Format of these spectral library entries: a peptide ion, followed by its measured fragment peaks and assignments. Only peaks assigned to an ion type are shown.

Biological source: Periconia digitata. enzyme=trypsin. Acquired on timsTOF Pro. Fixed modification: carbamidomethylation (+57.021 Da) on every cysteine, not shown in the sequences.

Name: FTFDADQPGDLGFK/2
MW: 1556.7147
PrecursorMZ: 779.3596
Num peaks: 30
249.118 2 b2
351.200 3 y3
364.148 2 int TFD
378.178 6 b3-H2O
435.183 2 int TFDA
464.282 3 y4
493.207 2 b4-H2O
511.214 10 b4
554.256 2 a5
564.239 4 b5-H2O
579.309 4 y5
582.246 5 b5
636.328 4 y6
679.264 5 b6-H2O
697.278 7 b6
715.371 7 y7-H2O
733.382 69 y7
807.317 9 b7-H2O
825.336 16 b7
843.433 1 y8-H2O
844.416 8 y8-NH3
861.437 11 y8
959.447 1 y9-NH3
976.467 33 y9
1047.509 15 y10
1162.529 21 y11
1291.587 1 y12-H2O
1309.596 64 y12
1410.647 9 y13
1557.712 100 p
Confidence: 99%

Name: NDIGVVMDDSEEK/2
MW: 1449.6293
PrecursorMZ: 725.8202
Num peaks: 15
326.128 3 b3-NH3
343.155 11 b3
400.179 14 b4
499.244 19 b5
598.315 2 b6
611.278 5 y11(2+)
722.270 12 y6
729.368 3 b7
853.315 53 y7
952.388 100 y8
1051.446 26 y9
1108.475 88 y10
1157.477 3 b11-H2O
1221.560 9 y11
1336.599 3 y12
Confidence: 99%